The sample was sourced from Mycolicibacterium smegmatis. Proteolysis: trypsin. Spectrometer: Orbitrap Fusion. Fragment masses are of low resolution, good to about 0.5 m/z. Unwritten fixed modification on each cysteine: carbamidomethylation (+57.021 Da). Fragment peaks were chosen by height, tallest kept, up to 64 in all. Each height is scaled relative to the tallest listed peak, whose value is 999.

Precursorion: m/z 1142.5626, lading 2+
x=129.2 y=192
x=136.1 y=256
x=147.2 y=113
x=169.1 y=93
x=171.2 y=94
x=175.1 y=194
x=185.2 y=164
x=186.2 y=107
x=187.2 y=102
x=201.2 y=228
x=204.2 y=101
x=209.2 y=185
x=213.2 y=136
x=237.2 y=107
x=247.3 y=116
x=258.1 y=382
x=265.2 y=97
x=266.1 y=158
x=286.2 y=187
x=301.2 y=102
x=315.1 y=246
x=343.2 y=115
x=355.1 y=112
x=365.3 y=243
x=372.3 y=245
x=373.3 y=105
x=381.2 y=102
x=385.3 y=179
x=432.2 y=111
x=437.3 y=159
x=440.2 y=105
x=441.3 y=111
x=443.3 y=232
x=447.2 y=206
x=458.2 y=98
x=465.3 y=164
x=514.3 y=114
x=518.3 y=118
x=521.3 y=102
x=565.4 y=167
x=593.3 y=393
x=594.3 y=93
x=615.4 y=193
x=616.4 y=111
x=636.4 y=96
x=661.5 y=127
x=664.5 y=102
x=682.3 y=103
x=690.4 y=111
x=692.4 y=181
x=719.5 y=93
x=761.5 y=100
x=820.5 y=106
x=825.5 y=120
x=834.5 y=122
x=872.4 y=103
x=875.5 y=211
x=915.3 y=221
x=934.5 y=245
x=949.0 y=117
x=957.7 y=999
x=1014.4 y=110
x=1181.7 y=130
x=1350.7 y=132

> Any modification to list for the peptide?
Negative.

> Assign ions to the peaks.
* 147.2 = y1
* 315.1 = y3
* 372.3 = y4
* 443.3 = y5
* 514.3 = y6
* 661.5 = y7
* 1350.7 = y13
* 915.3 = y18^2
* 286.2 = b3
* 385.3 = b4
* 593.3 = b6
* 692.4 = b7
* 820.5 = b9
* 934.5 = b10
* 129.2 = y1-H2O
* 201.2 = y2-NH3
* 258.1 = a3
* 565.4 = a6
* 664.5 = a7
* 594.3 = b6 M+1

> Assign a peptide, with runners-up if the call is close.
DGLVAHVGANPGDCIFFAAGPAK [0.99]

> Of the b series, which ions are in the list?
b3, b4, b6, b7, b9 and b10.